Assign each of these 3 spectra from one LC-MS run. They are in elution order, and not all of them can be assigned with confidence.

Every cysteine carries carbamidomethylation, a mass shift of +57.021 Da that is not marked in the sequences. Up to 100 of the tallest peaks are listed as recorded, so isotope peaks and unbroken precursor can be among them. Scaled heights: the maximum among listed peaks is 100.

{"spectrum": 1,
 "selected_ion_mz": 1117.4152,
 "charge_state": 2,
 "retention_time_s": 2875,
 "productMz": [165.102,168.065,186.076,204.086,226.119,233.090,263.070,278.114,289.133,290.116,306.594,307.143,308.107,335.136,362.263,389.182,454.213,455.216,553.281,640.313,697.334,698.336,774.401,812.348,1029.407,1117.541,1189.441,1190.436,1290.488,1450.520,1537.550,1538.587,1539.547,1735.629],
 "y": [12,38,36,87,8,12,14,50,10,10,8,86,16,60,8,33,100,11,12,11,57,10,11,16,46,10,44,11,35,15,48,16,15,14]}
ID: YNGIDMSCTCGCDGSVFCK via the M+3 peak
ID confidence: likely
Also possible: YN[Deamidated]GIDMSCTCGCDGSVFCK via the M+2 peak, unlikely
Protein: Uncharacterized protein (DPMN_031324, A0A9D4RH80)
Species: Dreissena polymorpha
Fragment assignments under the best match: 278.114 b2, 289.133 y2-18, 290.116 y2-17, 307.143 y2, 308.107 internal FC, 335.136 b3, 454.213 y3, 455.216 y3 iso1, 553.281 y4, 640.313 y5, 697.334 y6, 698.336 y6 iso1, 1029.407 y9, 1189.441 y10, 1190.436 y10 iso1, 1290.488 y11, 1450.520 y12, 1537.550 y13

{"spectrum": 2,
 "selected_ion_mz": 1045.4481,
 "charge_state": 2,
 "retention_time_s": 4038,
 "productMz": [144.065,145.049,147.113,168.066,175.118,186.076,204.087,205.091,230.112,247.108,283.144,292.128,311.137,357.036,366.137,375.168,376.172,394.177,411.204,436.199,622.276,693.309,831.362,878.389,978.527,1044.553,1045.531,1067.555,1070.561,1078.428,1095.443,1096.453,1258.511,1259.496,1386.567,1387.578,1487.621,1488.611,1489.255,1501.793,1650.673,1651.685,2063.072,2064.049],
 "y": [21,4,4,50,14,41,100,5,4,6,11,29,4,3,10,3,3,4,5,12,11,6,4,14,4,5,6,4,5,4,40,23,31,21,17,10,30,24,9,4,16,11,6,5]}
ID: GAYFYTQYGCGQAWCTR via the M+1 peak
ID confidence: probable
Also possible: none
Chemical formula: C93H125N25O27S2
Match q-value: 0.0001
Protein: Uncharacterized protein (DPMN_163188, A0A9D4IU72)
Species: Dreissena polymorpha
Fragment assignments: 175.118 y1, 230.112 internal TQ, 283.144 internal YF-28, 292.128 b3, 311.137 internal YF, 436.199 y3, 622.276 y4, 693.309 y5, 831.362 b7, 878.389 y7, 1078.428 y9-17, 1095.443 y9, 1096.453 y9 iso1, 1258.511 y10, 1386.567 y11, 1387.578 y11 iso1, 1487.621 y12, 1650.673 y13, 1651.685 y13 iso1

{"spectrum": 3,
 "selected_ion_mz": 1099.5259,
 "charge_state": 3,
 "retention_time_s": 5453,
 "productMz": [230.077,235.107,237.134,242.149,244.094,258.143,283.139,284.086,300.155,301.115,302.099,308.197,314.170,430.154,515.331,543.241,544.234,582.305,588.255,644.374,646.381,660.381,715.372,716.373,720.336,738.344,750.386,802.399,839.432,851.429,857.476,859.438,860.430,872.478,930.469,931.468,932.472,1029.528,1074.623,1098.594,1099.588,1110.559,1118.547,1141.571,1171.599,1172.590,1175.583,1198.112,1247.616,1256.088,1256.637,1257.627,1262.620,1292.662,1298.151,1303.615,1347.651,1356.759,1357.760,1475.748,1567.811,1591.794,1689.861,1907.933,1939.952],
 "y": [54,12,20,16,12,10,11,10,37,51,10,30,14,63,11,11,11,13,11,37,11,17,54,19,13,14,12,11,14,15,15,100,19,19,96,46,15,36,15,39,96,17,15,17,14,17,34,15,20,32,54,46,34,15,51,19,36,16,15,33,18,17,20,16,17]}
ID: NDAEIQIYEALETDVDKTQMDLDELINR via the M+2 peak
ID confidence: likely
Also possible: NDAEIQ[Deamidated]IYEALETDVDKTQMDLDELINR via the M+1 peak, unlikely
Protein: Uncharacterized protein (DPMN_083583, A0A9D3YCU6)
Species: Dreissena polymorpha
Fragment assignments under the best match: 230.077 b2, 284.086 b3-17, 301.115 b3, 314.170 y5-17^2+, 430.154 b4, 515.331 y4, 543.241 b5, 644.374 y5, 872.478 y7, 1118.547 y9, 1256.088 y21^2+, 1303.615 y22-18^2+, 1347.651 y11, 1475.748 y12, 1689.861 y14

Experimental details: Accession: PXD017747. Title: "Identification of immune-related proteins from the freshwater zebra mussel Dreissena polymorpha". Source organism: Dreissena polymorpha. For digestion, trypsin was used. Which instrument? Q Exactive HF.